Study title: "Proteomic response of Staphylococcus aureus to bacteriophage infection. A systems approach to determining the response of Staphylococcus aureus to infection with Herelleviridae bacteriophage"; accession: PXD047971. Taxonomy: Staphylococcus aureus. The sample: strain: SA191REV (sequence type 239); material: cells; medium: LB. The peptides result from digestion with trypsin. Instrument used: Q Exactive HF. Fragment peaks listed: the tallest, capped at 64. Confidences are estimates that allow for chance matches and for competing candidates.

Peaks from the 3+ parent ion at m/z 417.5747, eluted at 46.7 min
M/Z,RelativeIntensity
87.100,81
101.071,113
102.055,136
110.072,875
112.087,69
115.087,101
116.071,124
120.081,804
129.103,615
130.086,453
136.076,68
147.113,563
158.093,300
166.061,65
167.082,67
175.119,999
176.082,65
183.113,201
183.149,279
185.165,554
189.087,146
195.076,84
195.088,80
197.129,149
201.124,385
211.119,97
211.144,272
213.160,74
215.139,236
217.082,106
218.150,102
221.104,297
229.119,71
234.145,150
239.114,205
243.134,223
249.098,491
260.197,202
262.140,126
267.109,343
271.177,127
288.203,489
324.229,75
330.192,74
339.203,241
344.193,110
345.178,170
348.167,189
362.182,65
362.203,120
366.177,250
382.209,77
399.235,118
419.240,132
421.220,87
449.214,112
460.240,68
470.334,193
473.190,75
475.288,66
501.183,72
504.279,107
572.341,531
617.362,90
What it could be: {"VIEVTHPIQSK": "very high, 99%"}
Theoretical neutral mass: 1249.7030 Da | Explained intensity: 34%
Assignments: 147.113 = y1 | 234.145 = y2 | 362.203 = y3 | 475.288 = y4 | 572.341 = y5 | 213.160 = b2 | 129.103 = y1-H2O | 130.086 = y1-NH3 | 344.193 = y3-H2O | 345.178 = y3-NH3 | 185.165 = a2 | 339.203 = int(PIQ) | 101.071 = imm. Q | 102.055 = imm. E | 110.072 = imm. H